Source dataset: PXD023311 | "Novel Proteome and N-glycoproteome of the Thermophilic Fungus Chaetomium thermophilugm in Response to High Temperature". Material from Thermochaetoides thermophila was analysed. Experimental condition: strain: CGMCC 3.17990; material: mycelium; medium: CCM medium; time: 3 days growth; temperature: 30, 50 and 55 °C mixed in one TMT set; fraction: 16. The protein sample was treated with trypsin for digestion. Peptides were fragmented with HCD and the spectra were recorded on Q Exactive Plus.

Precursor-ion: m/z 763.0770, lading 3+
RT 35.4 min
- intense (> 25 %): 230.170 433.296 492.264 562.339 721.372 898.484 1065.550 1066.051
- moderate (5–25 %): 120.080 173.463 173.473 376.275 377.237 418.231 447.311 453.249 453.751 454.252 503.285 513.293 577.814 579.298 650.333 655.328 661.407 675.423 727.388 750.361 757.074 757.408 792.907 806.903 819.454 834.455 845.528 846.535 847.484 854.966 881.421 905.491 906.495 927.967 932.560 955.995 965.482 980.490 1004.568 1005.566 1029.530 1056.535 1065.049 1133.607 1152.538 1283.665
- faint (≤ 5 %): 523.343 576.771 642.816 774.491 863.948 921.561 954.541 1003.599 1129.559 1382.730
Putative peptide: (tmt)-FDSAAIAVEEASGILEGK(tmt), carrying a sodium ion in place of a proton (+21.982 Da) at an undetermined site (probable)
Source protein: Nucleolar protein 58 (CTHT_0006520, G0RYF6)
Residues: 51-68
Protein's organism: Chaetomium thermophilum
Annotation: tag ion (230.17), y16²⁺ (898.48), y2 (433.30), y3 (562.34), b2 (492.26), b5 (721.37), precursor-NH3³⁺ (757.41), y1 (376.28), y4 (675.42), b7+i (906.50), y17²⁺ (956.00), b7 (905.49), y9²⁺ (577.81), b6 (834.46), precursor-H2O³⁺ (757.07), b4 (650.33), b8+i (1005.57), b1 (377.24), y12²⁺ (727.39), b9 (1133.61), y10 (1283.67), b8 (1004.57), immonium F (120.08), y7 (932.56), y6 (845.53), b3 (579.30), y14²⁺ (819.45), y15²⁺ (854.97), y8 (1003.60), y11 (1382.73)